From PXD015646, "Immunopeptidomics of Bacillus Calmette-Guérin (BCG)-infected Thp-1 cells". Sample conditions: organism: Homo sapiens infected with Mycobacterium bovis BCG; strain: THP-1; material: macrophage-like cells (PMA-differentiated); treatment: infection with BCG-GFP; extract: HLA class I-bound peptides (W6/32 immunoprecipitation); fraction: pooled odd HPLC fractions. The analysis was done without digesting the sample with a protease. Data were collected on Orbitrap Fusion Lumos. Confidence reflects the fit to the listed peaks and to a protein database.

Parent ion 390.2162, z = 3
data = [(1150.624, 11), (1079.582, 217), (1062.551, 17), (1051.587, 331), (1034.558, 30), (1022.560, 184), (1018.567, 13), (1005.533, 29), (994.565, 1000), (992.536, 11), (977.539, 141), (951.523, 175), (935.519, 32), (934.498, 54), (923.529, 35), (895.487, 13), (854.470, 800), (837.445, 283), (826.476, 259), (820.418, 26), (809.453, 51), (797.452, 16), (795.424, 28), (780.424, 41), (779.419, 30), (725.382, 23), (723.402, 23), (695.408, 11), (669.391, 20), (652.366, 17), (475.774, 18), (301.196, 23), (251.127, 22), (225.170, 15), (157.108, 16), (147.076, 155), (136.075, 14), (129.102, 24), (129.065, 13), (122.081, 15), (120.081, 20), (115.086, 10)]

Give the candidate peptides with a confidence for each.
RLWGRAGGPAGA
Match probability: 99%

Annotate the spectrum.
* 147.076 = y2+
* 669.391 = b5+
* 797.452 = b7+
* 854.470 = b8+
* 951.523 = b9+
* 1022.560 = b10+
* 1079.582 = b11+
* 129.065 = y2-H2O+
* 652.366 = b5-NH3+
* 723.402 = b6-NH3+
* 780.424 = b7-NH3+
* 837.445 = b8-NH3+
* 934.498 = b9-NH3+
* 1005.533 = b10-NH3+
* 1062.551 = b11-NH3+
* 826.476 = a8+
* 923.529 = a9+
* 994.565 = a10+
* 1051.587 = a11+

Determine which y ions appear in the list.
y2.

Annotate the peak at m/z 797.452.
The ion b7+ accounts for m/z 797.452: the first 7 residues (RLWGRAG), charge 1+.